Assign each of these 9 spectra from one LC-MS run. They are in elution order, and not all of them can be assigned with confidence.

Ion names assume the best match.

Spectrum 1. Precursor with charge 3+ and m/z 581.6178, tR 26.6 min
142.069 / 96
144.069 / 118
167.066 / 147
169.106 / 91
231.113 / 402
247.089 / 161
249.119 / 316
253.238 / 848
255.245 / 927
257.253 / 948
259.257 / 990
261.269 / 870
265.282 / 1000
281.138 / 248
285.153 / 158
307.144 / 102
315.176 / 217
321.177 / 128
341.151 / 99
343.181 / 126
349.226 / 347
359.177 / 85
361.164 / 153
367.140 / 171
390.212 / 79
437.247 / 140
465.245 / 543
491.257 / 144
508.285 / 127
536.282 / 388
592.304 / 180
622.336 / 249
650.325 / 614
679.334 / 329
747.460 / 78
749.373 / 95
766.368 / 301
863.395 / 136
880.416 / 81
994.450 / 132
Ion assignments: 285.15 is internal ANV; 390.21 is y3; 437.25 is a1; 465.25 is b1; 491.26 is y4; 508.29 is a2; 536.28 is b2; 592.30 is y5; 622.34 is a3; 650.33 is b3; 679.33 is y6; 766.37 is y7; 880.42 is y8; 994.45 is y9
Shortlist:
#1 (+304.21)-C(+57.02)ANVNNSSTTSQR | 99%
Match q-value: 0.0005
Precursor neutral mass: 1741.832 Da
Order not shown by the fragments: S11-R13

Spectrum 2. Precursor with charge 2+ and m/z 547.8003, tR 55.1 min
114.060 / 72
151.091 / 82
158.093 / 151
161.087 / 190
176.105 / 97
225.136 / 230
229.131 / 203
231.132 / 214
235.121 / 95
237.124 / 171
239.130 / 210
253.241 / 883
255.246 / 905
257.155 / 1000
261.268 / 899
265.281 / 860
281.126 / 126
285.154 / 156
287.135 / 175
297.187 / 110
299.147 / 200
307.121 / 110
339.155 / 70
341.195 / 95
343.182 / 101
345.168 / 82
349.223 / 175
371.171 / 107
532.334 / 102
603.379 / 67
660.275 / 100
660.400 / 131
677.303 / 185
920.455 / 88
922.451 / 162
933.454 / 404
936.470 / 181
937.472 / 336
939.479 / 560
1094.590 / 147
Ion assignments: 158.09 is y1-NH3; 287.14 is y2-NH3; 339.16 is y7^2; 603.38 is b4; 660.28 is y7-NH3; 660.40 is b5; 677.30 is y7; 1094.59 is prec
Shortlist:
#1 (+304.21)-IGGAGMER | 90%
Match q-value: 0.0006
Precursor neutral mass: 1093.586 Da
Order not shown by the fragments: G2-A4, M6-R8

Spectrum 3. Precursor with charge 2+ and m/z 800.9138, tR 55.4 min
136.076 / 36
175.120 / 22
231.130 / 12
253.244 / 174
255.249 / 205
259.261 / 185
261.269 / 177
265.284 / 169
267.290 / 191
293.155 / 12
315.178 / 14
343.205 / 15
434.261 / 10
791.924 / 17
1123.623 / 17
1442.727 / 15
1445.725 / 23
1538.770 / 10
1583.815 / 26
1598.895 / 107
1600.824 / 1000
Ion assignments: 136.08 is Imm-Y; 175.12 is y1; 434.26 is b1; 791.92 is prec-H2O^2; 1600.82 is prec
Shortlist:
#1 (+304.21)-EQASSYSLQQR | 60%
Precursor neutral mass: 1599.813 Da

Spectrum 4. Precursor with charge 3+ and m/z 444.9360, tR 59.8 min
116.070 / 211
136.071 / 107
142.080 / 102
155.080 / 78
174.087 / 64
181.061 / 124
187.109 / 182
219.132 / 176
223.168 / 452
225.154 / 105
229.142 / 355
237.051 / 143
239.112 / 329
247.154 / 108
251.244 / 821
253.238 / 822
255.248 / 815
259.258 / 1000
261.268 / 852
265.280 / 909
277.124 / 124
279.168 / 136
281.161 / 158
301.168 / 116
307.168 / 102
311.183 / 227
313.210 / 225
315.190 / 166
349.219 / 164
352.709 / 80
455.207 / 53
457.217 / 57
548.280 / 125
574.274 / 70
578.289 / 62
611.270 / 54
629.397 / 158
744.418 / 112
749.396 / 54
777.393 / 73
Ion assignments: 352.71 is b3^2; 629.40 is y5; 744.42 is y6
Shortlist:
#1 (+304.21)-RQDVELIR | 90%
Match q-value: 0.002
Source protein: Aspartate--tRNA ligase, mitochondrial (Dars2, G3GZL2)
Precursor neutral mass: 1331.786 Da
Order not shown by the fragments: R1-Q2, V4-R8

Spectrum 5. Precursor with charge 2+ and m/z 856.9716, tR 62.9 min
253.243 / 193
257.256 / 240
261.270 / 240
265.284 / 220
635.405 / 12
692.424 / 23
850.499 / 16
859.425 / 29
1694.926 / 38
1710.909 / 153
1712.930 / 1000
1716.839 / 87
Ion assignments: 635.41 is y3; 692.42 is y4; 850.50 is y6; 1712.93 is prec
Shortlist:
#1 (+304.21)-AGVTDDSAGPSK(+304.21) | 90%
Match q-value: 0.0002
Source protein: Replication termination factor 2 (Rtf2, G3HBL4)
Precursor neutral mass: 1711.929 Da
Order not shown by the fragments: A1-D6, S7-A8, P10-K12

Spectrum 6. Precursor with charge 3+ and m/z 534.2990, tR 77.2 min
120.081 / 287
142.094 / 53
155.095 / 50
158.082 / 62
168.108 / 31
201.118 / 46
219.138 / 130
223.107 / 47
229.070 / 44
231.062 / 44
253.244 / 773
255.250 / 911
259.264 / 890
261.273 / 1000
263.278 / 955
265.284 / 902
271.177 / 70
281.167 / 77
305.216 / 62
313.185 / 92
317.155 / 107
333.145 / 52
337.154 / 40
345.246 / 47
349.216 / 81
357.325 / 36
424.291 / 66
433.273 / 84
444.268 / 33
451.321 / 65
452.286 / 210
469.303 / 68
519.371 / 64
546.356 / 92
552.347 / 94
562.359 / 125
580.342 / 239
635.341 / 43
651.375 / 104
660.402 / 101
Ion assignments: 120.08 is Imm-F; 305.22 is whole tag; 424.29 is a1; 451.32 is y1; 452.29 is b1; 552.35 is a2; 562.36 is y2-H2O; 580.34 is b2; 651.38 is b3
Shortlist:
#1 (+304.21)-FQAPSGEEK(+304.21) | 90%
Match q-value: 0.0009
Precursor neutral mass: 1599.875 Da
Order not shown by the fragments: P4-E8

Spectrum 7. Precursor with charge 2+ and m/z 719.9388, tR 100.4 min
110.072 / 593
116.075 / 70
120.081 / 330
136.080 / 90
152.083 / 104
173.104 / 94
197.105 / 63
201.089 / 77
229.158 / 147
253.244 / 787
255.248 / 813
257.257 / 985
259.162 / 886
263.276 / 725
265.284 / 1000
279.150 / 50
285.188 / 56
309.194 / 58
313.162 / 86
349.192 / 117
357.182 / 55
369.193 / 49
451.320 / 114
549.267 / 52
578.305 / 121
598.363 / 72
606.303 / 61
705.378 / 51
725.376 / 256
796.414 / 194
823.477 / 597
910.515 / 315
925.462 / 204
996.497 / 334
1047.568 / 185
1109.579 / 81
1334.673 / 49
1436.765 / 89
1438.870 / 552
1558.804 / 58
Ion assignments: 451.32 is y1; 705.38 is b4; 1438.87 is prec
Shortlist:
#1 (+304.21)-AAEEIGIK(+304.21) | 45%
#2 (+304.21)-DDAVIGLK(+304.21) | 10%
Another sequence also explains some of the peaks.
Precursor neutral mass: 1437.863 Da
Likely also present: (+304.21)-TDGFAEAIHSPQVAGVPR (3+, m/z 719.38): 598.36 is y6; 725.38 is b4; 796.41 is b5; 823.48 is y8; 910.52 is y9; 925.46 is b6; 996.50 is b7; 1047.57 is y10; 1109.58 is b8

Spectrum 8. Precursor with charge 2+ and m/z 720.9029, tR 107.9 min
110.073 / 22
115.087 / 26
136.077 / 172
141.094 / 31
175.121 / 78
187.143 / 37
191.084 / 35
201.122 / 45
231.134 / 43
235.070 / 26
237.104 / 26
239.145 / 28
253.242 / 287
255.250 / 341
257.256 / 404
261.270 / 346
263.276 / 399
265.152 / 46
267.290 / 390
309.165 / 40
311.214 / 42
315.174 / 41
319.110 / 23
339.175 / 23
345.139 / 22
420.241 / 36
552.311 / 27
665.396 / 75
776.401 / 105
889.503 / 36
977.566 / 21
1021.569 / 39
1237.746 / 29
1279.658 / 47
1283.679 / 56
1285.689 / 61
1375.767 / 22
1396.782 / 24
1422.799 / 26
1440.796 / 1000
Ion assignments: 136.08 is Imm-Y; 175.12 is y1; 420.24 is b1; 552.31 is y4; 665.40 is y5; 776.40 is b4; 889.50 is b5; 1021.57 is y8; 1440.80 is prec
Shortlist:
#1 (+304.21)-DIQDIYTIR | 90%
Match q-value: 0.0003
Source protein: Focadhesin (Focad, A0A8C2MMF3)
Precursor neutral mass: 1439.791 Da
Order not shown by the fragments: I2-D4, Y6-I8

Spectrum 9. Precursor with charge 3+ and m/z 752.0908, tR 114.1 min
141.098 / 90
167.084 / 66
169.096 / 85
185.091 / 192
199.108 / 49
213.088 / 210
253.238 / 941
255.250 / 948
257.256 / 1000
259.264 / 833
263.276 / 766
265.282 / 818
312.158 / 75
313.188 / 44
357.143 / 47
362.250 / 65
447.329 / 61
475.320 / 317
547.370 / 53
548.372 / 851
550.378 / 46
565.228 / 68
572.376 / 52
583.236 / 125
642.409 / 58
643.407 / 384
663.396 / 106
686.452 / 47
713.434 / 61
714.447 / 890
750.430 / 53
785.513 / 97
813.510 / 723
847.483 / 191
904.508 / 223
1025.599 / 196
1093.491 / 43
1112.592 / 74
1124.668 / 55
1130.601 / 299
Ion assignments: 312.16 is internal VPD; 357.14 is internal GPSD; 447.33 is a2; 475.32 is b2; 548.37 is y2; 572.38 is b3; 583.24 is internal PEGPSD; 643.41 is b4; 663.40 is y3; 686.45 is a5; 714.45 is b5; 750.43 is y4; 813.51 is b6; 847.48 is y5; 904.51 is y6; 1025.60 is b8; 1112.59 is y8-H2O; 1124.67 is b9; 1130.60 is y8
Shortlist:
#1 (+304.21)-GLPAAVPDVPEGPSDPK(+304.21) | 99%
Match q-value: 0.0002
Precursor neutral mass: 2253.251 Da
Order not shown by the fragments: G1-L2, P7-D8, P10-E11, P16-K17

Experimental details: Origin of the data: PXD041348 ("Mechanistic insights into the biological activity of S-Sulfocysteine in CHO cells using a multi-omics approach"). Sample: Cricetulus griseus. Sample details: run type: fraction series; strain: CHO-K1 GS; material: cells; extract: tryptic peptides, high pH reversed-phase fraction; fraction: fraction 2. Protease for the digest: trypsin. The measurements were made on timsTOF Pro.